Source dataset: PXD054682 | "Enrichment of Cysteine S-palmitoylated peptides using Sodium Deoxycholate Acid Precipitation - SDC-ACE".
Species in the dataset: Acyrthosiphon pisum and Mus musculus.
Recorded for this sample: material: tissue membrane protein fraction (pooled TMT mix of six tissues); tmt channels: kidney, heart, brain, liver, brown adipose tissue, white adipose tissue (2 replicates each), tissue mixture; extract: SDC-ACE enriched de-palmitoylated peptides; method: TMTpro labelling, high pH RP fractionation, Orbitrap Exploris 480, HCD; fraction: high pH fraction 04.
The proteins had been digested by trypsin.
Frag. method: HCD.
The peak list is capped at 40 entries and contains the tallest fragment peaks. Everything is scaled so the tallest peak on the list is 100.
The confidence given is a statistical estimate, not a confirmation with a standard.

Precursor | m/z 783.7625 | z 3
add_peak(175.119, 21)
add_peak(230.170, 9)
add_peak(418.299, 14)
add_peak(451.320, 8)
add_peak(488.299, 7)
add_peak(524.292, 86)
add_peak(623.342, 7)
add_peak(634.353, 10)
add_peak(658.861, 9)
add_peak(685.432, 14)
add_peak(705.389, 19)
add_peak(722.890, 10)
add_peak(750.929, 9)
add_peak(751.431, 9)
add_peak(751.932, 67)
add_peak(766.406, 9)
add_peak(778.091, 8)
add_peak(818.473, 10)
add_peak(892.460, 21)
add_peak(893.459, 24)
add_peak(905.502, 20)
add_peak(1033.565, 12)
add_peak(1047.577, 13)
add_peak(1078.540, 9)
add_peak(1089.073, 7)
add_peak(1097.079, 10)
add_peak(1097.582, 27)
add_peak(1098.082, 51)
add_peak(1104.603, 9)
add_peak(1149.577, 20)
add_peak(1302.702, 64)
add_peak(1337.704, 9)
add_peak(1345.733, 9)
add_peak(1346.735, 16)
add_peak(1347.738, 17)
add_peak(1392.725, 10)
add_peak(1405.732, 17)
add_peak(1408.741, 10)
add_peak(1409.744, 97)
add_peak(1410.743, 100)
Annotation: 175.119 (y1 +R); 634.353 (y6); 705.389 (y7 +A); 818.473 (y8 +L); 905.502 (y9 +S); 1033.565 (y10 +Q); 1104.603 (y11 +A); 1302.702 (y13 +PT); 418.299 (b1 +[+304.2071]-L); 1047.577 (b6); 524.292 (b6 2+); 623.342 (b8 2+ +PT); 658.861 (b9 2+ +A); 722.890 (b10 2+ +Q); 766.406 (b11 2+ +S); 685.432 (b3-H2O); 778.091 (precursor-NH3 3+)
Peptide matches: {"[+304.2071]-LRETQDPTAQSLAASLSTR": "99%"}
PTMs: a TMTpro tag on the N-terminus | Error: +1.5 ppm | Intensity explained: 37% | Source protein: von Willebrand factor A domain-containing protein 8 (Vwa8, Q8CC88) | Neutral mass: 2348.266 Da